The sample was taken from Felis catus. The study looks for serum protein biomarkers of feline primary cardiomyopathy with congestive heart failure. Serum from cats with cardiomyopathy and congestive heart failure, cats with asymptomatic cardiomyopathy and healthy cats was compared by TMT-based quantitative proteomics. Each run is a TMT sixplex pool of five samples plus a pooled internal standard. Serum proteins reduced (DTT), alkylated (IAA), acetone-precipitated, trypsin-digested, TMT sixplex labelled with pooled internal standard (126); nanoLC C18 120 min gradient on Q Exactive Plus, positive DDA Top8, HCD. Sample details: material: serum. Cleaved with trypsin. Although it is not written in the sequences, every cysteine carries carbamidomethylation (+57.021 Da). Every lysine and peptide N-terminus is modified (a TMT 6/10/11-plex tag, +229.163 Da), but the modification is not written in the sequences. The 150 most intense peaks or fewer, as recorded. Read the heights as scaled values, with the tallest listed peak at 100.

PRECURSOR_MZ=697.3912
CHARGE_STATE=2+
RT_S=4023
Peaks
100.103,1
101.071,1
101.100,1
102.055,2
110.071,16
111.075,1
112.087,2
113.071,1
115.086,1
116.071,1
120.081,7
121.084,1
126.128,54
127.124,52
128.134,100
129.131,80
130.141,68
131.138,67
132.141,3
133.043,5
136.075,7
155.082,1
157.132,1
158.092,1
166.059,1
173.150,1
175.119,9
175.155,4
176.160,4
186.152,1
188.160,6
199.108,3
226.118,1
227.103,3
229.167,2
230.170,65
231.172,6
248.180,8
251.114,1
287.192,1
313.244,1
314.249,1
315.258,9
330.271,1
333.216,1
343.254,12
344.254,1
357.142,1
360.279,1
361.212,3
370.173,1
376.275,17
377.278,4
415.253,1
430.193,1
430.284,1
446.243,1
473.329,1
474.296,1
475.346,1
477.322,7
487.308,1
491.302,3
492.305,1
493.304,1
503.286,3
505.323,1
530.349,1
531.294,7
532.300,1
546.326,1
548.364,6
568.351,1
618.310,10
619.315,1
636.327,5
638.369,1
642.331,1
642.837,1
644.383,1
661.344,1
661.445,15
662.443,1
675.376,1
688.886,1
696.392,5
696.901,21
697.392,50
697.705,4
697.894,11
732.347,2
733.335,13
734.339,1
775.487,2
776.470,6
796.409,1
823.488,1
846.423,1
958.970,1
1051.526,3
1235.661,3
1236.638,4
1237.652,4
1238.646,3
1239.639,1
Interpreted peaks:
ion	m/z
y1	376.275
y2	477.322
y3	548.364
y4	661.445
y5	776.470
y7	1051.526
b1	343.254
b2	503.286
b3	618.310
b4	733.335
b5	846.423
y3-H2O	530.349
a1	315.258
parent²⁺	697.392
Imm-C(cam)	133.043
whole tag	230.170
reporter	126.128
reporter	127.124
reporter	128.134
reporter	129.131
reporter	130.141
reporter	131.138
reporter 13C	132.141
whole tag 13C	231.172
b1 13C	344.254
y1 13C	377.278
b3 13C	619.315
y4 13C	662.443
parent²⁺ 13C	697.894
b4 13C	734.339
Proposed peptide: ICDN[Deamidated]LATK
Match probability: 0.99
Modifications: deamidation on N4; Chemical formula: C54[13C]8H106N12[15N]2O19S; Theoretical neutral mass: 1392.7688 Da; Mass error: -0.7 ppm; Matched intensity: 79%; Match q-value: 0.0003; Observed mass: 1392.768 Da; Residues whose order the peaks leave open: none